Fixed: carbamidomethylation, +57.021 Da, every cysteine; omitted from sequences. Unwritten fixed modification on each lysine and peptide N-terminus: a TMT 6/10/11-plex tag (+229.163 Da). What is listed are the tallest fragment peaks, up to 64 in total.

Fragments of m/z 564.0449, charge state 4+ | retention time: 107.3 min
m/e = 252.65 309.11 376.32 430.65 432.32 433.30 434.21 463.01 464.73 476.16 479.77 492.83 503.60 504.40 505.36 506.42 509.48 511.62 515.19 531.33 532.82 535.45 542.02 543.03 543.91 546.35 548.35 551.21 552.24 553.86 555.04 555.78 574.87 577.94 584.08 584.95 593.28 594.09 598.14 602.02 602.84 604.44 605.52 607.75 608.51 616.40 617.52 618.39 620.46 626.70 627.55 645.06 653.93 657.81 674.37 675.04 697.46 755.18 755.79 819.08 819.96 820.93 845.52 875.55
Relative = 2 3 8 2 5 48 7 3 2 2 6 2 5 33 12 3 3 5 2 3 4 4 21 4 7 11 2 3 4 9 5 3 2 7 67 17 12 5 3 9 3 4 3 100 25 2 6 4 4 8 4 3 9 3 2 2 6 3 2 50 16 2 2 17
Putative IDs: {"EHYSSLCSLSDQLAGK": "confident"}
Theoretical neutral mass: 2252.1513 Da
Precursor mass error: -0.3 ppm
Bond coverage: 6 of 15
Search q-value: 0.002
Protein match: Metalloreductase STEAP3 (STEAP3, Q658P3)
Location: 94-109
Taxon: Homo sapiens
Order not shown by the fragments: E1-C7, S8-L9, S10-Q12
Ions assigned: y1 = 376.32; y2 = 433.30; y3 = 504.40; y4 = 617.52; b7(2+) = 553.86; b9(2+) = 653.93; b12(2+) = 819.08; b13(2+) = 875.55; y2 iso1 = 434.21; y3 iso1 = 505.36

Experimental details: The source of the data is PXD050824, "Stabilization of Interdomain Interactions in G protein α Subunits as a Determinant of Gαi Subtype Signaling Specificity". In terms of species, the sample is from Homo sapiens. The proteins were cleaved with trypsin. Acquisition details: instrument Orbitrap Fusion, fragmentation CID. Fragment m/z values are accurate only to about 0.5.